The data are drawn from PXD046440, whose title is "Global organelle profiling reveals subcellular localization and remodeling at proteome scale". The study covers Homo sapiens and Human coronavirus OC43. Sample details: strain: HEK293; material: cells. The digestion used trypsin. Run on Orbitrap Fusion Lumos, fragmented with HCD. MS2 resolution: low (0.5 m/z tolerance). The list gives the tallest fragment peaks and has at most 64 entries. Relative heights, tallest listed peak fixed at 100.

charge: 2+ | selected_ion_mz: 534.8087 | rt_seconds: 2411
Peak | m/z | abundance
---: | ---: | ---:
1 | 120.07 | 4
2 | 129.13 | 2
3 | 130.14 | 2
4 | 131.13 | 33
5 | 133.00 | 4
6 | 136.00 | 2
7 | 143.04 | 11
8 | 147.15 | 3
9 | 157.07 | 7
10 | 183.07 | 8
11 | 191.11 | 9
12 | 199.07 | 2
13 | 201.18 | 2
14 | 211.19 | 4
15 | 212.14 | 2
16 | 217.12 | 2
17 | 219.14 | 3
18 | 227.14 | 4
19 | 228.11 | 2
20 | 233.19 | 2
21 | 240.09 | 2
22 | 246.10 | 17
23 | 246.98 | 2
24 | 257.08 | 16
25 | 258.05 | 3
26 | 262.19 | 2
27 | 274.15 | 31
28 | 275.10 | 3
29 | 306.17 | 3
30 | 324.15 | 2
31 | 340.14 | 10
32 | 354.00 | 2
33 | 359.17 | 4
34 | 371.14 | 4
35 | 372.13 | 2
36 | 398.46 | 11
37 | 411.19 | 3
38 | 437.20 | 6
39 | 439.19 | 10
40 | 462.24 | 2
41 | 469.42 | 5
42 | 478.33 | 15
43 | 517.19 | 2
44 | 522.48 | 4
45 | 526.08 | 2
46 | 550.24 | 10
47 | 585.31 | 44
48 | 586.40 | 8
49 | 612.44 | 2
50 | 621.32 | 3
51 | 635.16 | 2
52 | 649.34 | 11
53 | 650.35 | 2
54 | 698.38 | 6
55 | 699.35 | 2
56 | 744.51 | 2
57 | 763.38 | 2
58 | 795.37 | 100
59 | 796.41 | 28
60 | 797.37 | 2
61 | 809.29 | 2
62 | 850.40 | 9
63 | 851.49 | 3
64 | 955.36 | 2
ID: IC[Carbamidomethyl]PLPELVK
Confidence in the match: 0.99
Monoisotopic mass: 1067.6049 Da
Precursor mass error: -1.9 ppm
Matched intensity: 57%
Cleavages seen: 6 of 8
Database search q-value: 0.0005
From protein: Serine palmitoyltransferase 1 (SPTLC1, O15269)
Location: 254-262
Neutral mass: 1067.603 Da
Peptide ends: one end was not made by the enzyme
Residues the ladder does not order: P5-E6, L7-V8
Peaks accounted for: 795.37: y7, 585.31: y5, 274.15: b2, 796.41: y7 M+1, 246.10: y2 or a2, 257.08: b2-NH3, 478.33: y8^2, 398.46: y7^2, 586.40: y5 M+1, 698.38: y6, 359.17: y3, 371.14: b3, 147.15: y1, 129.13: y1-H2O, 699.35: y6 M+1